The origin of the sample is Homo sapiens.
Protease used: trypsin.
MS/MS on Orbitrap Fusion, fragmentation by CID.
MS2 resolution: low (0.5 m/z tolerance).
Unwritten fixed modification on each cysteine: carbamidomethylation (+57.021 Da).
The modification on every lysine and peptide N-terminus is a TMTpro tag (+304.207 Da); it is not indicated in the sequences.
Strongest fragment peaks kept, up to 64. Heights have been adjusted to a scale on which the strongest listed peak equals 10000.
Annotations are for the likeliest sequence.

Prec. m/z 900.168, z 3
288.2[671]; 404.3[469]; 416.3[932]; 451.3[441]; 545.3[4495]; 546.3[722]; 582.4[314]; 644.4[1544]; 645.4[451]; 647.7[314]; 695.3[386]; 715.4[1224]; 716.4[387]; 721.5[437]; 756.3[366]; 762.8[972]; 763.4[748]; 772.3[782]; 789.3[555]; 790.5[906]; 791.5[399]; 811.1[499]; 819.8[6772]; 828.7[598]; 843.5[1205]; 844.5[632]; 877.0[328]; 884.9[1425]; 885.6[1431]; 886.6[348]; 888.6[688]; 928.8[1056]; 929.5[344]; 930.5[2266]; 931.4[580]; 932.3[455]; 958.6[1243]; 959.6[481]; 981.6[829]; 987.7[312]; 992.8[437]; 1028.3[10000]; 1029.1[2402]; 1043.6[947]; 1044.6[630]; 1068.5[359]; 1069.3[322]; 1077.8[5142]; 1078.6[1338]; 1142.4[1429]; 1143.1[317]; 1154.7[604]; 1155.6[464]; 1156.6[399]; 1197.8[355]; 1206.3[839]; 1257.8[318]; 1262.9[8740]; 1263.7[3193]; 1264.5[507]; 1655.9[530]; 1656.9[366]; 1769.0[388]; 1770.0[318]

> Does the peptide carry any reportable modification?
Modifications to report: none.

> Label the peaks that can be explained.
{"y2": 288.2, "y3": 416.3, "y4": 545.3, "y5": 644.4, "y6": 715.4, "y7": 843.5, "y8": 930.5, "y9": 1043.6, "y11": 1257.8, "b1": 404.3, "b5": 790.5, "b7": 958.6, "b9": 1154.7, "b12++": 721.5, "b14": 1655.9, "b14++": 828.7, "b15": 1769.0, "b15++": 884.9, "b16++": 928.8, "b18++": 1028.3, "b19++": 1077.8, "b20++": 1142.4, "b21++": 1206.3, "b22++": 1262.9, "b13-H2O++": 762.8, "b14-H2O++": 819.8, "y4 isotope": 546.3, "y5 isotope": 645.4, "y6 isotope": 716.4, "b5 isotope": 791.5, "y7 isotope": 844.5, "y8 isotope": 931.4, "b7 isotope": 959.6, "y9 isotope": 1044.6, "b9 isotope": 1155.6, "b14 isotope": 1656.9, "b15 isotope": 1770.0}

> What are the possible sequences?
1. VLGSEPAPVSAETLLSQAVEQLR (99%)